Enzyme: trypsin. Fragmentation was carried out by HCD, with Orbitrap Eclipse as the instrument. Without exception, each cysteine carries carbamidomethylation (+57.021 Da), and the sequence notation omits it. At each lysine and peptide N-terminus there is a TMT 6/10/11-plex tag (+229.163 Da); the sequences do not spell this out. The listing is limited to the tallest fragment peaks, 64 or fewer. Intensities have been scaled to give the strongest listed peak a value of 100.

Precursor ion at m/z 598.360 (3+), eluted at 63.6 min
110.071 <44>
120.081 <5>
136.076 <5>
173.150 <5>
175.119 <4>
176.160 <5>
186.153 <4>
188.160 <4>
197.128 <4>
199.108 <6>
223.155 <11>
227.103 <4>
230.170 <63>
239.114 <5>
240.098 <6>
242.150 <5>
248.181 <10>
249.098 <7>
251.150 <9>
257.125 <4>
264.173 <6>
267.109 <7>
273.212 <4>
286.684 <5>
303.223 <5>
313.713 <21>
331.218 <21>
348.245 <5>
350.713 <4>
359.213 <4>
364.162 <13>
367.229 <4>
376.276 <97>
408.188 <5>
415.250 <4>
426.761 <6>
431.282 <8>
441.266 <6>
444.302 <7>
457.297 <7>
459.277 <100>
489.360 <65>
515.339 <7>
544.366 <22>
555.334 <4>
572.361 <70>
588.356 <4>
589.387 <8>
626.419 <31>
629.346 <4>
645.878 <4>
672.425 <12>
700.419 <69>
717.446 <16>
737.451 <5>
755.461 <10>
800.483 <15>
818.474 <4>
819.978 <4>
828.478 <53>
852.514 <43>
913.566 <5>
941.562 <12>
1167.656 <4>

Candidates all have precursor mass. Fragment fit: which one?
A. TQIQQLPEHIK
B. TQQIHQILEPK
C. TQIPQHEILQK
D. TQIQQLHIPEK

A

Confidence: 0.99
Annotated peaks:
- b2, 459.277
- y1, 376.276
- b3, 572.361
- b4, 700.419
- y2, 489.360
- intact tag, 230.170
- b5, 828.478
- immonium H, 110.071
- y5, 852.514
- y3, 626.419
- a3, 544.366
- b1, 331.218
- y3++, 313.713
- a5, 800.483
- internal-PEH, 364.162
- b6, 941.562
- a4, 672.425
- internal-HI-CO, 223.155
- y4, 755.461
- internal-HI, 251.150
- a2, 431.282
- internal-EH, 267.109
- internal-EH-H2O, 249.098
- y5++, 426.761
- internal-PE-CO, 199.108
- b2-H2O, 441.266
- internal-EH-CO, 239.114
- internal-QI, 242.150
- y4-H2O, 737.451
- a6, 913.566
- a1, 303.223
- b8, 1167.656
- internal-QQ, 257.125
- b3-NH3, 555.334
- internal-PE, 227.103